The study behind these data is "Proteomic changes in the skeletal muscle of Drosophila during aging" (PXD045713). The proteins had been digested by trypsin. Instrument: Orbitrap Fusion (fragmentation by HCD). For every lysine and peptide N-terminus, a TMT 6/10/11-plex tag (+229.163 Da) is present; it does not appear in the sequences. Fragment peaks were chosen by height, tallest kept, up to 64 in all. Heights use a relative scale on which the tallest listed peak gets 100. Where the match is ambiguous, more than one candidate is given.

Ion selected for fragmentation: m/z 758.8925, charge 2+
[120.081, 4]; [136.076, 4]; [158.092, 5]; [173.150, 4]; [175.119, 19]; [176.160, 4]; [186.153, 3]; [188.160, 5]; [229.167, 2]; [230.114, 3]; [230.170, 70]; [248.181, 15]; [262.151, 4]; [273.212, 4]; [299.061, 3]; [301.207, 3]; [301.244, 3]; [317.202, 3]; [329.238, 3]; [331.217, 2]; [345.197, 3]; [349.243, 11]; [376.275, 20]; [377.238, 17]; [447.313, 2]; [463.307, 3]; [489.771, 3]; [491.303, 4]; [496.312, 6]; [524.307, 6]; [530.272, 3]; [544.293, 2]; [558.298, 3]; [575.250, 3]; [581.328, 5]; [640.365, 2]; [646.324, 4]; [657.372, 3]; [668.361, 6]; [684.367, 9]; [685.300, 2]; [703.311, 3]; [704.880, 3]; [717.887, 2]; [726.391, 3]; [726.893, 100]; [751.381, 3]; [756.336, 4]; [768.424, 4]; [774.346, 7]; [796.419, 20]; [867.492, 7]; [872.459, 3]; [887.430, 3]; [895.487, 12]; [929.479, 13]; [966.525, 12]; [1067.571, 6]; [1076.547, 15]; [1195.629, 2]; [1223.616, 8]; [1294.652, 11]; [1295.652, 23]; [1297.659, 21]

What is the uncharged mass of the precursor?
Using (m/z − 1.00728) × 2, the mass is 1515.770 Da.

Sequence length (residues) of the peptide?
11 residues long.

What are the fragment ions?
175.119 is y1 +R; 377.238 is b1 +F; 524.307 is b2 +F; 581.328 is b3 +G; 668.361 is b4 +S; 796.419 is b5 +Q; 895.487 is b6 +V; 966.525 is b7 +A; 1067.571 is b8 +T; 1195.629 is b9 +Q; 158.092 is y1-NH3; 558.298 is y5-CH4SO; 657.372 is y6-CH4SO; 872.459 is y8-CH4SO; 929.479 is y9-CH4SO; 1076.547 is y10-CH4SO; 349.243 is a1; 496.312 is a2; 640.365 is a4; 768.424 is a5; 867.492 is a6; 726.893 is precursor-CH4SO 2+; 120.081 is Imm-F; 230.170 is intact tag

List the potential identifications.
FFGSQVATQM[Oxidation]R
Estimated confidence: very strong, 99%

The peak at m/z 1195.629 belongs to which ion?
The ion b9 accounts for m/z 1195.629: the first 9 residues (FFGSQVATQ), charge 1+.

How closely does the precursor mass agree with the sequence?
m/z calculated: 758.8926. Resulting error: -0.2 ppm.

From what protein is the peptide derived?
Polyadenylate-binding protein (pAbp, P21187), residues 411 to 421.